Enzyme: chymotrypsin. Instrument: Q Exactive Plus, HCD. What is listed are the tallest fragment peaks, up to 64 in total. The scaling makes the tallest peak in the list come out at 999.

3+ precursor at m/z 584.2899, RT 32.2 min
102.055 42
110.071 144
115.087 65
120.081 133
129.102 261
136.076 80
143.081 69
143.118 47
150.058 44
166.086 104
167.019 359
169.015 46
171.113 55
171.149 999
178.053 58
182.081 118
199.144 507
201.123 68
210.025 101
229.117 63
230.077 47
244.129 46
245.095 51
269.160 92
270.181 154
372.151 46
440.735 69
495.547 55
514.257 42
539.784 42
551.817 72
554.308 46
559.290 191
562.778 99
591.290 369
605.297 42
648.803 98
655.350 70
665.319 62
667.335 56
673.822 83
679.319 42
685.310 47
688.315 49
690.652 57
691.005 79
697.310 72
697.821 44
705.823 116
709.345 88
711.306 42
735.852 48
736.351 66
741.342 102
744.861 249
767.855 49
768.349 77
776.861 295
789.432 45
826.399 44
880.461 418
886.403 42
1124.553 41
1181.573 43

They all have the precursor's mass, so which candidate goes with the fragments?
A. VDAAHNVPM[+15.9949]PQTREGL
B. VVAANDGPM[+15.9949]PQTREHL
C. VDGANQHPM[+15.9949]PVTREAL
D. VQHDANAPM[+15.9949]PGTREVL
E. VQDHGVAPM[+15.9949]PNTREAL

VVAANDGPM[+15.9949]PQTREHL (B). Ion types: b and y; matched: 1 for A, 17 for B, 1 for C, 2 for D and 1 for E.

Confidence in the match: 99%
Peak assignments: 269.160 -> y2 +HL; 554.308 -> y4 +RE; 655.350 -> y5 +T; 880.461 -> y7 +PQ; 440.735 -> y7²⁺; 514.257 -> y8²⁺ +M[+15.9949]; 1124.553 -> y9 +P; 562.778 -> y9²⁺; 1181.573 -> y10 +G; 591.290 -> y10²⁺; 648.803 -> y11²⁺ +D; 705.823 -> y12²⁺ +N; 741.342 -> y13²⁺ +A; 776.861 -> y14²⁺ +A; 826.399 -> y15²⁺ +V; 199.144 -> b2 +VV; 270.181 -> b3 +A; 559.290 -> y10-CH4SO²⁺; 673.822 -> y12-CH4SO²⁺; 697.310 -> y12-NH3²⁺; 709.345 -> y13-CH4SO²⁺; 744.861 -> y14-CH4SO²⁺; 767.855 -> y14-H2O²⁺; 768.349 -> y14-NH3²⁺; 171.149 -> a2; 115.087 -> internal-AA-CO; 143.081 -> internal-AA; 143.118 -> internal-VA-CO; 171.113 -> internal-VA; 230.077 -> internal-ND; 245.095 -> internal-PM[+15.9949]; 372.151 -> internal-AAND; 102.055 -> E immonium; 110.071 -> H immonium